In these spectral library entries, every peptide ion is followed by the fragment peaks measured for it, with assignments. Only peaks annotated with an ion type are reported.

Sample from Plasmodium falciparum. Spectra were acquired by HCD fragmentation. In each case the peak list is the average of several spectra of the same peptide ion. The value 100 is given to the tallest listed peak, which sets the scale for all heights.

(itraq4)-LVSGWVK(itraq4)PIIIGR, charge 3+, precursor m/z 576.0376
(145.109,39) tag ion
(159.092,9) W immonium
(175.119,10) y1
(444.294,14) b3
(458.309,12) y4
(470.825,23) y7++
(501.316,13) b4
(529.834,59) b7++
(634.903,10) b9++
(641.910,11) y10++
(668.446,100) y6
(685.427,31) y11++
(734.961,31) y12++
P(correct): 0.99

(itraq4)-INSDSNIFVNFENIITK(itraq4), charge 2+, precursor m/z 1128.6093
(145.108,34) tag ion
(291.215,100) y1
(392.263,66) y2
(505.346,53) y3
(574.295,51) b4
(618.429,10) y4
(643.315,11) b5-H2O
(661.329,20) b5
(732.474,17) y5
(775.372,42) b6
(860.462,10) a7
(888.455,33) b7
P(correct): 0.99

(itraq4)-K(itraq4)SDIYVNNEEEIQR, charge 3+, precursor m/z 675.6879
(136.076,22) Y immonium
(145.108,1) tag ion
(158.092,2) y1-NH3
(175.119,10) y1
(214.119,2) int VN
(229.093,2) int NN
(244.092,2) int NE
(259.092,2) int EE
(286.151,5) y2-NH3
(303.177,6) y2
(310.186,100) b3++
(366.728,22) b4++
(399.234,2) y3-NH3
(416.261,9) y3
(448.260,15) b5++
(497.794,2) b6++
(527.294,2) y4-H2O
(545.304,9) y4
(554.816,3) b7++
(619.366,30) b3
(656.337,3) y5-H2O
(704.455,3) a4
(732.450,19) b4
(785.380,4) y6-H2O
(803.390,7) y6
(867.518,5) a5
(895.514,13) b5
(900.408,3) y7-NH3
(917.433,8) y7
(994.581,2) b6
(1014.449,8) y8-NH3
(1031.475,13) y8
(1113.516,3) y9-NH3
(1130.543,5) y9
P(correct): 0.99

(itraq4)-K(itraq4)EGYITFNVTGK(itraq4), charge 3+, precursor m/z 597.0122
(136.076,23) Y immonium
(145.109,39) tag ion
(273.679,5) b2++
(291.215,69) y1
(302.189,14) b3++
(348.237,61) y2
(383.721,54) b4++
(417.307,4) b1
(431.277,6) y3-H2O
(440.264,23) b5++
(449.285,100) y3
(481.782,61) b6-H2O++
(490.788,18) b6++
(530.345,5) y4-H2O
(548.354,27) y4
(555.318,7) b7-H2O++
(564.323,13) b7++
(603.373,7) b3
(621.344,21) b8++
(645.372,8) y5-NH3
(662.398,24) y5
(738.442,19) a4
(766.436,33) b4
(809.468,8) y6
(851.527,4) a5
(879.521,12) b5
(893.490,3) y7-NH3
(910.515,5) y7
(962.557,11) b6-H2O
(980.571,4) b6
P(correct): 0.99

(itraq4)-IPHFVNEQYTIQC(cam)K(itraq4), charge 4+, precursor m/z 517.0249
(110.072,28) H immonium
(136.076,100) Y immonium
(145.108,24) tag ion
(207.124,10) int PH-CO
(230.199,6) a1
(235.120,16) int PH
(244.094,11) int NE
(246.657,12) b3++
(258.195,12) b1
(291.216,73) y1
(320.191,25) b4++
(369.725,12) b5++
(372.152,13) int NEQ
(382.188,8) int PHF
(426.747,34) b6++
(434.218,6) y2-NH3
(451.247,76) y2
(464.313,6) a3
(481.259,11) int PHFV
(491.269,63) b7++
(492.307,33) b3
(546.788,9) b8-NH3++
(555.298,77) b8++
(561.295,22) y3-H2O
(562.279,76) y3-NH3
(579.306,41) y3
(611.382,8) a4
(636.831,9) b9++
(639.376,20) b4
(678.348,16) b10-H2O++
(692.391,19) y4
(724.342,5) int PHFVNE
(738.444,21) b5
(852.483,7) b6
(981.530,13) b7
(1109.590,10) b8
P(correct): 0.99

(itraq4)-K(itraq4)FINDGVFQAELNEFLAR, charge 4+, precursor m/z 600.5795
(158.093,3) y1-NH3
(175.119,19) y1
(183.077,3) int AE-H2O
(200.104,3) int QA
(201.087,8) int AE
(226.083,3) int NE-H2O
(228.135,5) int IN
(229.130,5) y2-NH3
(244.093,8) int NE
(246.157,16) y2
(276.135,21) int FQ
(329.146,3) int QAE
(339.234,3) b3++
(342.215,3) y3-NH3
(347.172,4) int FQA
(357.174,3) int ELN
(359.241,19) y3
(391.162,6) int NEF
(396.255,5) b4++
(453.769,28) b5++
(482.280,100) b6++
(506.310,37) y4
(531.814,93) b7++
(605.349,31) b8++
(617.341,5) y5-H2O
(635.353,26) y5
(669.378,35) b9++
(677.461,4) b3
(696.387,4) b10-NH3++
(704.897,14) b10++
(732.370,10) y6-NH3
(749.396,61) y6
(769.419,7) b11++
(791.506,4) b4
(845.455,6) y7-NH3
(862.481,32) y7
(906.532,11) b5
(963.554,23) b6
(973.513,3) y8-H2O
(974.502,6) y8-NH3
(991.524,11) y8
(1034.627,6) a7
(1045.528,4) y9-NH3
(1062.616,22) b7
(1209.692,8) b8
P(correct): 0.99